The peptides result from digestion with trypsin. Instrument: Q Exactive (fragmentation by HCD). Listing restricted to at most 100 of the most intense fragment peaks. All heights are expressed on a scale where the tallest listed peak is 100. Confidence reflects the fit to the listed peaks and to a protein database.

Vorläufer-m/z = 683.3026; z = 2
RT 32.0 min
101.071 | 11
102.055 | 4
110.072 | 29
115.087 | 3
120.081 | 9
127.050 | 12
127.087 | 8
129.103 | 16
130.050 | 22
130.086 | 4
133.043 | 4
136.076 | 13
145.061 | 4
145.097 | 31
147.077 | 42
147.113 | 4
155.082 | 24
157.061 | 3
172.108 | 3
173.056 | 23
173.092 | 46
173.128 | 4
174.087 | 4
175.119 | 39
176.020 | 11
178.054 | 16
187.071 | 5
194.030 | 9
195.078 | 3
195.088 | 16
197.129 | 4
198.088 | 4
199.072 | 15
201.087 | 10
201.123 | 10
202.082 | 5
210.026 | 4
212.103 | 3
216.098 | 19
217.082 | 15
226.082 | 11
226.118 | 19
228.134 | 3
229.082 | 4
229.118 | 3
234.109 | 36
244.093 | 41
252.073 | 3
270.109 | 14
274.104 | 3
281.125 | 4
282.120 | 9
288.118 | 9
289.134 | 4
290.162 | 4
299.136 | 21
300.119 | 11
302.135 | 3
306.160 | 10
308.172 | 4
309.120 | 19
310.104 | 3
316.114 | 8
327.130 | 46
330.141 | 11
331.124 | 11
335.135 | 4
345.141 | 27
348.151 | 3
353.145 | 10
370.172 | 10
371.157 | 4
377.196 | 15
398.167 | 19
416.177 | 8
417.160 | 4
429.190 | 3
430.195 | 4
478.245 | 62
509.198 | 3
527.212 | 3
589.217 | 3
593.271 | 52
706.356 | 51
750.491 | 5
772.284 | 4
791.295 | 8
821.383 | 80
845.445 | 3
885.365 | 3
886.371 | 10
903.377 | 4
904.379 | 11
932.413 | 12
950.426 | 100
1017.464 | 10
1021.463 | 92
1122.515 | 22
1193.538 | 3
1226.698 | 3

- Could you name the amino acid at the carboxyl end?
  The residue is arginine (R).

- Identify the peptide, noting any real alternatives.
  #1 GDATAEDIDTAMR - 0.99

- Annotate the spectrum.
  950.426 -> y(8) | 1021.463 -> y(9) | 821.383 -> y(7) | 478.245 -> y(4) | 593.271 -> y(5) | 706.356 -> y(6) | 327.130 -> b(4)-H2O | 173.092 -> int. AT | 244.093 -> b(3) | 175.119 -> y(1) | 145.097 -> int. AT-CO | 345.141 -> b(4) | 155.082 -> int. AT-H2O | 173.056 -> b(2) | 1122.515 -> y(10) | 398.167 -> b(5)-H2O | 216.098 -> a(3) | 217.082 -> int. DT | 377.196 -> y(3) | 199.072 -> int. DT-H2O | 270.109 -> int. DAT-H2O | 932.413 -> y(8)-H2O | 226.082 -> b(3)-H2O | 201.123 -> int. DI-CO | 306.160 -> y(2) | 201.087 -> int. AE | 288.118 -> int. DAT | 316.114 -> int. AED | 416.177 -> b(5) | 187.071 -> int. DA | 417.160 -> int. TAED | 102.055 -> E immonium | 289.134 -> y(2)-NH3 | 145.061 -> a(2) | 302.135 -> int. TAE | 1193.538 -> y(11) | 527.212 -> b(6)-H2O | 229.118 -> int. DI